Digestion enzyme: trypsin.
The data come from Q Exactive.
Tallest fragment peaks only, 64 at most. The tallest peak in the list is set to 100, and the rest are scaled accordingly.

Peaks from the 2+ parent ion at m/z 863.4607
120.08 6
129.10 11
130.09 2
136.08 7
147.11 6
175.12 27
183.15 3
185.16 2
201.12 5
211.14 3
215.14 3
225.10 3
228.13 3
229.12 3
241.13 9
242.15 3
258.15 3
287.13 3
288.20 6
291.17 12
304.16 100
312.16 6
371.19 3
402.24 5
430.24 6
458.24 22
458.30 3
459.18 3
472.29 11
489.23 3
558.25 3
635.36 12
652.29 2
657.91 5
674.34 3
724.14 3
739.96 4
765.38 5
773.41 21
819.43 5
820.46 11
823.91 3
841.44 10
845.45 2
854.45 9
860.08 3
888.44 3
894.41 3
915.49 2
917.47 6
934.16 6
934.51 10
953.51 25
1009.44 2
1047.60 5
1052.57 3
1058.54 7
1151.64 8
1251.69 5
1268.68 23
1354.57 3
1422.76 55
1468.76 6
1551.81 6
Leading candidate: TRAEPLGIDVVVGDER - 99%
PTMs: none; Formula: C73H124N22O26; Monoisotopic mass: 1724.9057 Da; Matched intensity: 67%; Residues the ladder does not order: T1-R2, A3-E4, P5-L6, G7-I8, V12-D14
Fragment matches: 175.12 is y1+; 183.15 is int PL-CO; 201.12 is int ID-CO; 211.14 is int PL; 229.12 is int ID; 241.13 is b2-NH3+; 258.15 is b2+; 287.13 is y2-NH3+; 304.16 is y2+; 312.16 is b3-NH3+; 371.19 is int VVGD; 430.24 is a4+; 458.24 is b4+; 459.18 is y4-NH3+; 558.25 is y5-NH3+; 674.34 is y6+; 773.41 is y7+; 820.46 is b8-H2O+; 854.45 is prec-H2O++; 888.44 is y8+; 953.51 is b9+; 1052.57 is b10+; 1058.54 is y10+; 1151.64 is b11+; 1268.68 is y12+; 1422.76 is b14+; 1468.76 is y14+; 1551.81 is b15+